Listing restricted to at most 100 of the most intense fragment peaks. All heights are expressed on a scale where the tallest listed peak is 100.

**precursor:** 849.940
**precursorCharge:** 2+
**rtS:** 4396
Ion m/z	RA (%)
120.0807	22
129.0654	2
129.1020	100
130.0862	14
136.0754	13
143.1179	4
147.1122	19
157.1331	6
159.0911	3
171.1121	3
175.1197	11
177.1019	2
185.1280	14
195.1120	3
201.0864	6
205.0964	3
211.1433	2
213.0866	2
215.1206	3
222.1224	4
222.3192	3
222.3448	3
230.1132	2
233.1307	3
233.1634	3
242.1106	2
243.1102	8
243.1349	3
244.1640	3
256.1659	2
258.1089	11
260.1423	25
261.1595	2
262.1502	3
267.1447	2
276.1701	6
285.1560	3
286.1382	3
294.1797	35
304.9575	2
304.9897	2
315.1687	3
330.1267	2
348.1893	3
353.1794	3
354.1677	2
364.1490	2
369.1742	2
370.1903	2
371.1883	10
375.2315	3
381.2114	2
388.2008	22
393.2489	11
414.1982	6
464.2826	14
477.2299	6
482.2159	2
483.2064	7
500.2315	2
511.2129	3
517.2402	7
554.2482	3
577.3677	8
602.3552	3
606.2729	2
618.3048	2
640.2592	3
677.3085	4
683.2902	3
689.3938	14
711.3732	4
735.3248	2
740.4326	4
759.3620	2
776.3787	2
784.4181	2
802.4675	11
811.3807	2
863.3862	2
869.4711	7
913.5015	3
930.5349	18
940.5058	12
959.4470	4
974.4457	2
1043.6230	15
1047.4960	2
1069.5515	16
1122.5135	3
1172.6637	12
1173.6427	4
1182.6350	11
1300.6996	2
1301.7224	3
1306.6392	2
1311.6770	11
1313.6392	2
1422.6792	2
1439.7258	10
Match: MKQELEAEYLAVFK (0.99)
Modified residues: none | Matched intensity: 67% | Cleavages seen: 13 of 13 | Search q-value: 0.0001 | Protein match: Sorting nexin-5 (Snx5, Q9D8U8) | Residues: 124-137 | Neutral mass: 1697.865 Da | Stretches of unproven order: none
Fragment ions:
* 120.0807 = Imm-F
* 129.1020 = y1-H2O
* 130.0862 = y1-NH3
* 136.0754 = Imm-Y
* 143.1179 = internal AV-CO
* 147.1122 = y1
* 157.1331 = internal LA-CO
* 171.1121 = internal AV
* 185.1280 = internal LA
* 201.0864 = internal EA
* 230.1132 = internal QE-CO
* 243.1349 = internal EL
* 258.1089 = internal QE
* 260.1423 = b2
* 276.1701 = y2-H2O
* 294.1797 = y2
* 330.1267 = internal EAE
* 348.1893 = internal YLA
* 353.1794 = internal QEL-H2O
* 364.1490 = internal AEY
* 370.1903 = b3-H2O
* 371.1883 = internal QEL
* 388.2008 = b3
* 393.2489 = y3
* 464.2826 = y4
* 477.2299 = internal AEYL
* 500.2315 = internal QELE
* 517.2402 = b4
* 577.3677 = y5
* 618.3048 = b10^2
* 711.3732 = y12-H2O^2
* 740.4326 = y6
* 759.3620 = b6
* 784.4181 = y13^2
* 869.4711 = y7
* 940.5058 = y8
* 959.4470 = b8
* 1069.5515 = y9
* 1122.5135 = b9
* 1182.6350 = y10
* 1306.6392 = b11
* 1311.6770 = y11
* 1439.7258 = y12

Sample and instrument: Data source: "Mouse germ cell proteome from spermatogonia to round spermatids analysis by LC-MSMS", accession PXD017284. Species: Mus musculus. Proteolysis was carried out with trypsin. The peptide ions were fragmented by HCD; the mass spectrometer was Q Exactive HF.